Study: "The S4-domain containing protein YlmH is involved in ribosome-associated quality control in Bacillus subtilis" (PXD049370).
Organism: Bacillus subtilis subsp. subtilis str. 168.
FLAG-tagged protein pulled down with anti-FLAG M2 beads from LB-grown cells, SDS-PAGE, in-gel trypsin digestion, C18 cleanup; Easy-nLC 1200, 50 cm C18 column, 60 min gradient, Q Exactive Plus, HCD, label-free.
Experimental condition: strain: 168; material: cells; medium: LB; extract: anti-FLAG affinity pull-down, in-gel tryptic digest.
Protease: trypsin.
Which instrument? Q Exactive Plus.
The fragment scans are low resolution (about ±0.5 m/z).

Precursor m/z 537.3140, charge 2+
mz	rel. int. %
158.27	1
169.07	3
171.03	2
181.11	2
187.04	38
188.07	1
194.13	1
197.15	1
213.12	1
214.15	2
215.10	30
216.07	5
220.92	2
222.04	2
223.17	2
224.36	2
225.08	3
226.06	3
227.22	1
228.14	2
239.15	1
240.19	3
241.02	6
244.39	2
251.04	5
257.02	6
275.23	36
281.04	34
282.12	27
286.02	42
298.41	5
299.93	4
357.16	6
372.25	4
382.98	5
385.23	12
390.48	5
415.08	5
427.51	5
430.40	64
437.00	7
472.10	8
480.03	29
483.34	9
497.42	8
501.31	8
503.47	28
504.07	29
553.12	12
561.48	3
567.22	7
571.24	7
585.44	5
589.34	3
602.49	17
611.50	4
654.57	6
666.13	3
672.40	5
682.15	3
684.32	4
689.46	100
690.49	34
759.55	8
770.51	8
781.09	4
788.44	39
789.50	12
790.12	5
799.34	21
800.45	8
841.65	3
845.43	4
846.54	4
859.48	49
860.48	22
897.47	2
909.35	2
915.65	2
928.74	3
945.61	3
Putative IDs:
1. DVAVSVLN[+0.9840]KK - 0.99
Mods: deamidation on N8
Formula: C47H84N12O16
Explained intensity: 68%
Protein match: Uncharacterized protein YtfP (ytfP, Q795R8)
Location: 218-227
Precursor neutral mass: 1072.613 Da
Order taken from the database: none
Ion assignments: y2 = 275.23, y4 = 503.47, y5 = 602.49, y6 = 689.46, y7 = 788.44, y8 = 859.48, y8²⁺ = 430.40, y9²⁺ = 480.03, b2 = 215.10, b3 = 286.02, b4 = 385.23, b6 = 571.24, b7 = 684.32, b8 = 799.34, y3-H2O = 372.25, y5-NH3 = 585.44, y6-NH3 = 672.40, y7-H2O = 770.51, a2 = 187.04, a4 = 357.16, y6+i = 690.49, y7+i = 789.50, b8+i = 800.45, y8+i = 860.48